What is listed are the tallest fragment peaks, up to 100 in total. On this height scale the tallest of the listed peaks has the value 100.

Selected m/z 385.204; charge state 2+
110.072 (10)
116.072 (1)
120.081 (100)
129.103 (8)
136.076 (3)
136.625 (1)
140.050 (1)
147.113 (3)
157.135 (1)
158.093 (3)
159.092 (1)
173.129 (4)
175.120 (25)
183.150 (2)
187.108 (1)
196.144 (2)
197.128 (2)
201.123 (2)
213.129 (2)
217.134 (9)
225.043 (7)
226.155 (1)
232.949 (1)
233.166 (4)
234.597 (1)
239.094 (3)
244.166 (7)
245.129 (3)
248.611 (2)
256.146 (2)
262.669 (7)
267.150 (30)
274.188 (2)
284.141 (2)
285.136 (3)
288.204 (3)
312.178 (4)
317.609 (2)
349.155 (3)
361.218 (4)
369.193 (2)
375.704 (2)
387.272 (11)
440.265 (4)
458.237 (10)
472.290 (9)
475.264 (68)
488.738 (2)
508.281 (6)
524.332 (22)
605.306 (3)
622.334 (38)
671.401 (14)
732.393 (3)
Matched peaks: 175.120 y1, 274.188 y2, 361.218 y3, 475.264 y4, 622.334 y5, 158.093 y1-NH3, 458.237 y4-NH3, 605.306 y5-NH3, 267.150 a2, 187.108 int SV, 120.081 F immonium
Candidate sequences:
- FFNSVR	0.99
Modifications: none; Elemental formula: C36H52N10O9; Intensity explained: 61%; Observed mass: 768.393 Da

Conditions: Sample species: Homo sapiens. Fragmentation was done with HCD.